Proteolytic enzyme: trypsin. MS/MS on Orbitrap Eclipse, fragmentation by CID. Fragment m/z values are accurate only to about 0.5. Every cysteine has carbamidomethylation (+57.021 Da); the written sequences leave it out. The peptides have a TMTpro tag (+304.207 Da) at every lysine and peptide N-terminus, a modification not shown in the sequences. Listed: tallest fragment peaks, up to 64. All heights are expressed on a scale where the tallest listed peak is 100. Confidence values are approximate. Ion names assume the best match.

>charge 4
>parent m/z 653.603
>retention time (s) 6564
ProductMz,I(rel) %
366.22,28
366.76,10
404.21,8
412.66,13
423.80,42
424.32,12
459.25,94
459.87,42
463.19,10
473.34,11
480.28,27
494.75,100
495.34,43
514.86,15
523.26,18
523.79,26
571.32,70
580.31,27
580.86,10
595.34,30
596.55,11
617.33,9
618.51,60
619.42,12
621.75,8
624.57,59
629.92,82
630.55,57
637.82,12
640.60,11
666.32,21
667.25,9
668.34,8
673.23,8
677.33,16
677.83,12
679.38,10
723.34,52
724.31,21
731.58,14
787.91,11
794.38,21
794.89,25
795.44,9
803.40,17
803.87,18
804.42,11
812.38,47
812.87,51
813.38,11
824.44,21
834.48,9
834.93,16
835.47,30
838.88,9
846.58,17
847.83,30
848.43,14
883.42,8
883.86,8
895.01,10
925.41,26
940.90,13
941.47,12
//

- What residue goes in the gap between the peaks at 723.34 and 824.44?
  The gap is 101.10, which matches threonine (T), residue mass 101.05.

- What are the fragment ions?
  {"y4": 480.28, "y5 +D": 595.34, "y6 +A": 666.32, "y7 +G": 723.34, "y8 +T": 824.44, "y9 +T": 925.41, "y13²⁺": 677.33, "y16²⁺ +GNV": 812.87, "y18²⁺ +AA": 883.86, "y19²⁺ +D": 940.90, "b3 +VTL": 618.51, "b4 +L": 731.58, "b5 +D": 846.58, "b11²⁺": 679.38, "b3 13C": 619.42, "y6 13C": 667.25, "y7 13C": 724.31}

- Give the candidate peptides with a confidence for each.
  VTLLDAAGNVVDTLTTGADGTFR, very high, 99%